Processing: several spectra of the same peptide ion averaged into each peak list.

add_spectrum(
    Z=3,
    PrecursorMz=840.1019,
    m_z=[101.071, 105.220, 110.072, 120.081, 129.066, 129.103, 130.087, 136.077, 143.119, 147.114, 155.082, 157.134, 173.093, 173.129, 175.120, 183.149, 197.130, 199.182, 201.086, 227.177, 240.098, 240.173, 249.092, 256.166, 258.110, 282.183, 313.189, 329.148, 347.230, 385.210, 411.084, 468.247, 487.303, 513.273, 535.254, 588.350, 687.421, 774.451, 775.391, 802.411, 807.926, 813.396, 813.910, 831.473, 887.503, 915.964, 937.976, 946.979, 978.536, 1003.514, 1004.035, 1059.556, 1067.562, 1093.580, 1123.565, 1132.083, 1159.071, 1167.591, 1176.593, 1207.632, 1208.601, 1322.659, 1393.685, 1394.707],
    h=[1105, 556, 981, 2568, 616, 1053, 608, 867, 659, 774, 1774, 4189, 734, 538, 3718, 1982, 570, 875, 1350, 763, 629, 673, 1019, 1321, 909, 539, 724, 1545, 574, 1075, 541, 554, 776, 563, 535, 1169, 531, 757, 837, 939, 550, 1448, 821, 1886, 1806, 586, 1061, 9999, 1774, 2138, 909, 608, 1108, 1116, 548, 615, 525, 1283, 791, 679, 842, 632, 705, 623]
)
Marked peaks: y1 +R (175.120); y5 (487.303); y6 +T (588.350); y7 +V (687.421); y8 +S (774.451); y9 +G (831.473); y10 +F (978.536); y11 +D (1093.580); y17++ (813.396); y20++ +PGI (946.979); y21++ +L (1003.514); y22++ +Q (1067.562); y23++ +E (1132.083); y24++ +A (1167.591); b3 +ALA (256.166); b4 +E (385.210); b5 +Q (513.273); y20-H2O++ (937.976); y23-NH3++ (1123.565); y24-NH3++ (1159.071); a2 (157.134); internal AG (129.066); internal PG (155.082); internal TA (173.093); internal AE (201.086); internal EQ-H2O (240.098); internal EQ (258.110); internal PIA (282.183); internal AGLA (313.189); internal AEQ (329.148); internal EQLP (468.247); Imm-Q (101.071); Imm-F (120.081); y17++ isotope (813.910)
Peptide call: ALAEQLPGIPIAGGDDFGSVTAGLAR with a sodium ion in place of a proton (+21.982 Da); the site is not settled
ID confidence: 99%
Organism: Escherichia coli

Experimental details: The sample was prepared from Escherichia coli. Spectra were acquired by HCD fragmentation.